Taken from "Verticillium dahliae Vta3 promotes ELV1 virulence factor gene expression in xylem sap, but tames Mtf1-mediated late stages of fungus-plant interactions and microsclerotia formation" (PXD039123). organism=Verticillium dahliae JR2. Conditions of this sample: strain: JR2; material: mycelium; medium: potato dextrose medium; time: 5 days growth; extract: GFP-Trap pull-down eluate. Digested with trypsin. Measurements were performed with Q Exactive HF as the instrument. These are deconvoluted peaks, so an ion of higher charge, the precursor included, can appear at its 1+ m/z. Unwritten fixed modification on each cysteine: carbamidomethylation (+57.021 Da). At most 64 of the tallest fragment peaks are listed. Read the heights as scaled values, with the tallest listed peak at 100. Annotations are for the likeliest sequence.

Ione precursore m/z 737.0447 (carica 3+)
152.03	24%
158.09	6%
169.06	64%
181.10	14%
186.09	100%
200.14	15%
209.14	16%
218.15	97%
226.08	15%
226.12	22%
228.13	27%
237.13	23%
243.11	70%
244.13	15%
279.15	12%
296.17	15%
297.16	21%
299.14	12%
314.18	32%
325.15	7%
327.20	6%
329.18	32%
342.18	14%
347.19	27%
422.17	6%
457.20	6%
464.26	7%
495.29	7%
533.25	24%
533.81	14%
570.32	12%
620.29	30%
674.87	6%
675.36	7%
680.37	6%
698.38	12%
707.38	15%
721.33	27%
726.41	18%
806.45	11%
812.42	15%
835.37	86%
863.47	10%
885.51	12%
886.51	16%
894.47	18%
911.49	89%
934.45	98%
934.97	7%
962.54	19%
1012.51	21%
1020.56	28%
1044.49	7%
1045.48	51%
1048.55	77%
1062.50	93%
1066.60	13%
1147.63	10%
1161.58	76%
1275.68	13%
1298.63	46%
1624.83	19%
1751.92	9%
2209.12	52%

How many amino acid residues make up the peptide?
Number of residues: 21.

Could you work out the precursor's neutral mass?
The calculation (m/z − 1.00728) × 3 returns 2208.112 Da.

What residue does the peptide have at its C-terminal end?
K = lysine.

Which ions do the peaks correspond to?
- 218.15: y2+ +AK
- 347.19: y3+ +E
- 533.25: y5+ +GE
- 620.29: y6+ +S
- 721.33: y7+ +T
- 835.37: y8+ +N
- 934.45: y9+ +V
- 1062.50: y10+ +Q
- 1161.58: y11+ +V
- 1298.63: y12+ +H
- 1624.83: y15+ +LNV
- 1012.51: y19++
- 186.09: b2+ +GQ
- 243.11: b3+ +G
- 342.18: b4+ +V
- 457.20: b5+ +D
- 698.38: b7+ +KL
- 812.42: b8+ +N
- 911.49: b9+ +V
- 1048.55: b10+ +H
- 1147.63: b11+ +V
- 1275.68: b12+ +Q
- 200.14: y2-H2O+
- 329.18: y3-H2O+
- 1044.49: y10-H2O+
- 1045.48: y10-NH3+
- 169.06: b2-NH3+
- 226.08: b3-NH3+
- 325.15: b4-NH3+
- 680.37: b7-H2O+
- 894.47: b9-NH3+
- 158.09: a2+
- 314.18: a4+
- 1020.56: a10+
- 2209.12: precursor+
- 209.14: internal-VH-CO
- 228.13: internal-LN
- 237.13: internal-VH
- 244.13: internal-DK
- 327.20: internal-LNV
- 464.26: internal-LNVH

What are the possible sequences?
* GQGVDKLNVHVQVNTSGEEAK [confident]

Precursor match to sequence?
Calculation gives m/z 737.0451, hence an error of -0.5 ppm.

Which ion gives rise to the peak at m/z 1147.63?
Ion: b11+. m/z: 1147.63. Corresponds to the first 11 residues (GQGVDKLNVHV), charge 1+.

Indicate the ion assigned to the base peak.
m/z: 186.09 | Ion: b2+ | Description: the first 2 residues (GQ), charge 1+